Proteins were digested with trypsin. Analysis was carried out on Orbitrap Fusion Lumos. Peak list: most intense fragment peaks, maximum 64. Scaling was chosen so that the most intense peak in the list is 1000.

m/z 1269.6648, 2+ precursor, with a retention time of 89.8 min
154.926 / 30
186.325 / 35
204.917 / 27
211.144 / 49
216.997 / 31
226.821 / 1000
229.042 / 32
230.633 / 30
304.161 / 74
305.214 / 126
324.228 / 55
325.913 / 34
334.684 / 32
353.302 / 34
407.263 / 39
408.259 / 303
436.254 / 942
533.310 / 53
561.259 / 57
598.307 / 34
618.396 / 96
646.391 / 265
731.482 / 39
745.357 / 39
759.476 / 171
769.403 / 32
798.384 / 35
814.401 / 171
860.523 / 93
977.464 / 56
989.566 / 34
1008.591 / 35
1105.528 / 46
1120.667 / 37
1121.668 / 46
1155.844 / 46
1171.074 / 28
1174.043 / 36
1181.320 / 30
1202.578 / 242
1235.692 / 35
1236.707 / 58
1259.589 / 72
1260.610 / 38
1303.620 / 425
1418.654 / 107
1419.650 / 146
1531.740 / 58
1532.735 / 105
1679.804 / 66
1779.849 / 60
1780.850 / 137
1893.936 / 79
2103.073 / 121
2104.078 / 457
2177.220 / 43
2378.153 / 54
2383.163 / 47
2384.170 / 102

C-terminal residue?
It is arginine (R).

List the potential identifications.
* [TMTpro]-MPIITFIDTPGAYPGVGAEER (firm)

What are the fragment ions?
[(211.144, "internal PI"), (304.161, "y2"), (305.214, "whole tag"), (324.228, "internal PII"), (408.259, "a1"), (436.254, "b1"), (533.310, "b2"), (561.259, "y5"), (618.396, "a3"), (646.391, "b3"), (731.482, "a4"), (759.476, "b4"), (814.401, "y8"), (860.523, "b5"), (977.464, "y9"), (989.566, "b6-H2O"), (1105.528, "y11"), (1120.667, "b7"), (1121.668, "b7 isotope"), (1202.578, "y12"), (1235.692, "b8"), (1303.620, "y13"), (1418.654, "y14"), (1419.650, "y14 isotope"), (1531.740, "y15"), (1532.735, "y15 isotope"), (1779.849, "y17"), (2103.073, "y20")]